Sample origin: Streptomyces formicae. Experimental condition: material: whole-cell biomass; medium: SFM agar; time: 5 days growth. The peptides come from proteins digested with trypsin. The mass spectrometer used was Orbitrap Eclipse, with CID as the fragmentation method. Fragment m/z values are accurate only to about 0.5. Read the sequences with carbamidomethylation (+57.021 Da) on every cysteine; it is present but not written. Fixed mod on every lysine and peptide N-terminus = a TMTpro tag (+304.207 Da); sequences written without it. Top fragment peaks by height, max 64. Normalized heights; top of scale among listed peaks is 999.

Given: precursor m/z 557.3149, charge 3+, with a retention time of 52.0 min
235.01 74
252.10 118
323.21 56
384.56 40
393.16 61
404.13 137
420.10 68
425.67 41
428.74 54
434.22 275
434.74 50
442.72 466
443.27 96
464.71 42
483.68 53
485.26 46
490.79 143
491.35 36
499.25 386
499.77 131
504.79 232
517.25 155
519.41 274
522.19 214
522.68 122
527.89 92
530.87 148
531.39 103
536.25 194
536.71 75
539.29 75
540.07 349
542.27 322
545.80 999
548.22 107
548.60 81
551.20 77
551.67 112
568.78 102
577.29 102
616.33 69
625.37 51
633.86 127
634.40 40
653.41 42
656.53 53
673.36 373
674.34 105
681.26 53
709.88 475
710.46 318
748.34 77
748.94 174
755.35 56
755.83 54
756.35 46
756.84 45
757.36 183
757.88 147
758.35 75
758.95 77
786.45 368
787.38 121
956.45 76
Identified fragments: y(4) at 404.13, y(5) +I at 517.25, y(6) +V at 616.33, y(7) +G at 673.36, y(8) +I at 786.45, y(9)++ +V at 443.27, y(10) +A at 956.45, b(6)++ at 442.72, b(7)++ +I at 499.25, b(8)++ +G at 527.89, b(9)++ +V at 577.29, b(10)++ +I at 633.86, b(13)++ +GGD at 748.34, b(2)-NH3 at 539.29, a(5) at 757.36, p-H2O+++ at 551.67, y(7) 13C at 674.34, y(8) 13C at 787.38
Best candidate: NHGTAVIGVIGGDR
Probability: 99%
Calculated monoisotopic mass: 1668.9232 Da
Precursor mass error: -0.2 ppm
Share of listed intensity explained: 33%
Bonds covered: 8 of 13
Source protein: Putative serine protease (KY5_1493, A0A291Q463)
Protein positions: 230-243
Organism: Streptomyces formicae
Measured neutral mass: 1668.923 Da
Order taken from the database: N1-T4, G11-D13